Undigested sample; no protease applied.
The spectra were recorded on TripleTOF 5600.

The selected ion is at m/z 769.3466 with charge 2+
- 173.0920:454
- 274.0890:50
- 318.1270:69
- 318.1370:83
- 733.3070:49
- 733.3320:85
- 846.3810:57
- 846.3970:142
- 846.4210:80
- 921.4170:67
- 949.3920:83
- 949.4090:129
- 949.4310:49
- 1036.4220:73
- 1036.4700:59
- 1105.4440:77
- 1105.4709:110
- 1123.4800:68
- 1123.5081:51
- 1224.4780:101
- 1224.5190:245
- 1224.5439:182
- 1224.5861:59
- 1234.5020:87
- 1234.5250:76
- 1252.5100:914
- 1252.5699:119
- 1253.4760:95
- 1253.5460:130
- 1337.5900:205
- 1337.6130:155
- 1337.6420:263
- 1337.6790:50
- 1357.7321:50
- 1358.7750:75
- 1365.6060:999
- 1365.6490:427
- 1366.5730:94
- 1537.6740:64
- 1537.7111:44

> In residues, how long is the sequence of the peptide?
15 amino acid residues.

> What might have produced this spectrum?
DTDRSGTICSSELPG
How sure: 0.99

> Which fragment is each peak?
y2 at 173.0920, b7 at 733.3070, b8 at 846.3970, b9 at 949.4090, b10 at 1036.4220, b11 at 1123.4800, b12 at 1252.5100, b13 at 1365.6060, b11-H2O at 1105.4709, b12-H2O at 1234.5020, a12 at 1224.5190, precursor at 1537.6740

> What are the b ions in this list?
b7, b8, b9, b10, b11, b12 and b13.

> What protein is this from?
Calpain small subunit 1 (CAPNS1, P04632), residues 182 to 196.

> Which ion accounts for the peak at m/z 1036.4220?
The ion at m/z 1036.4220 is b10, corresponding to the first 10 residues (DTDRSGTICS), charge 1+.